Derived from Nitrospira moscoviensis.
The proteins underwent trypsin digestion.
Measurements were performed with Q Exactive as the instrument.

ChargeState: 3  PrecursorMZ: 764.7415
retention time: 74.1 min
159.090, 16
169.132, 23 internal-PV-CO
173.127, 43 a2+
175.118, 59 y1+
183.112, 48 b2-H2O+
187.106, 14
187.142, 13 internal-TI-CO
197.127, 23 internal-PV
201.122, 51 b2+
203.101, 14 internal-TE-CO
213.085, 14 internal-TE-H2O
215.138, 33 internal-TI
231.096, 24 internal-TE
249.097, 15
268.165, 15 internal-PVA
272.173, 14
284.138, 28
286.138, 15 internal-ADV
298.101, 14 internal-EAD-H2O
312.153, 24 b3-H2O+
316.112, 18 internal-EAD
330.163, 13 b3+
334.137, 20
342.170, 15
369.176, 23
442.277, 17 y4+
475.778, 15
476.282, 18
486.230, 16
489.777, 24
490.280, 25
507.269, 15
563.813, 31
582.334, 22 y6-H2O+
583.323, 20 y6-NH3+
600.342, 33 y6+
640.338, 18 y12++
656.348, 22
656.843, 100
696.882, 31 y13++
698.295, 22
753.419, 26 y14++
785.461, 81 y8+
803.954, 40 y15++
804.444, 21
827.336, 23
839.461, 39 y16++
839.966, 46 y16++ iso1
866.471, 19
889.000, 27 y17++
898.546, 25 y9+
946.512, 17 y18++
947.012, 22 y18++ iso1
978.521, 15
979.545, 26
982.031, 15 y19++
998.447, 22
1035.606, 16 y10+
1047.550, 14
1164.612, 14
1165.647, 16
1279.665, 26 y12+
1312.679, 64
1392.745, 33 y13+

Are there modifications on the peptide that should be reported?
No, none to report.

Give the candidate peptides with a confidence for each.
VTEADVATILDEHIGKGTPVAR, probability 0.99